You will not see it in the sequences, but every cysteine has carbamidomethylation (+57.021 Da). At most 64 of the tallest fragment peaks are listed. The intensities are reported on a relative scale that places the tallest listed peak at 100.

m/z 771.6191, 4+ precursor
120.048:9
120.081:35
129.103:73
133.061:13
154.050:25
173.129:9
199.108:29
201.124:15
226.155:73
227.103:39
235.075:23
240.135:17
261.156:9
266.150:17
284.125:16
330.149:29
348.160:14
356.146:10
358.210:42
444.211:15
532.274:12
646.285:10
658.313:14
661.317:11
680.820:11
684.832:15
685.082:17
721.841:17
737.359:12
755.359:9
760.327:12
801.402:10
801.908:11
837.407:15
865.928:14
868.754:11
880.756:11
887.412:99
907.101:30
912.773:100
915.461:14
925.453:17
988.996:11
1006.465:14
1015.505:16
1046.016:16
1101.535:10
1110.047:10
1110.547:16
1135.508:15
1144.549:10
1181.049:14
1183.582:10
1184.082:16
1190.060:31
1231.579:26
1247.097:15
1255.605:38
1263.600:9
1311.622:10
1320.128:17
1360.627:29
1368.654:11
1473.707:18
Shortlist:
#1 ISM[+15.9949]PEGSFQNFVEKIESEKPEESSPKN 99%
Molecular formula: C133H207N33O49S | Calculated mass: 3082.4441 Da | Error: +1.0 ppm | Matched intensity: 72% | Bond coverage: 21 of 26 | Observed mass: 3082.447 Da
Annotation: 133.061 y1 +N | 261.156 y2 +K | 358.210 y3 +P | 532.274 y5 +SS | 661.317 y6 +E | 887.412 y8 +PE | 444.211 y8++ | 1015.505 y9 +K | 1144.549 y10 +E | 1231.579 y11 +S | 1360.627 y12 +E | 680.820 y12++ | 1473.707 y13 +I | 737.359 y13++ | 801.402 y14++ +K | 865.928 y15++ +E | 915.461 y16++ +V | 988.996 y17++ +F | 1046.016 y18++ +N | 1110.047 y19++ +Q | 1183.582 y20++ +F | 1255.605 y22++ +GS | 837.407 y22+++ | 1368.654 y24++ +PE | 912.773 y24+++ | 684.832 y24++++ | 201.124 b2 +IS | 348.160 b3 +M[+15.9949] | 1101.535 y19-NH3++ | 1247.097 y22-NH3++ | 330.149 b3-H2O | 173.129 a2 | 199.108 internal PE-CO | 226.155 internal KP | 227.103 internal PE | 235.075 internal SM[+15.9949] | 284.125 internal PEG | 356.146 internal PEE | 646.285 internal PEGSFQ | 120.081 immonium F | 685.082 y24++++ isotope | 801.908 y14++ isotope | 1110.547 y19++ isotope | 1184.082 y20++ isotope

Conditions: This sample is of Borreliella burgdorferi origin. Recorded for this sample: run type: fraction series; strain: B31-5A4; extract: total proteome, high pH reversed-phase fractionation; fraction: fraction 13.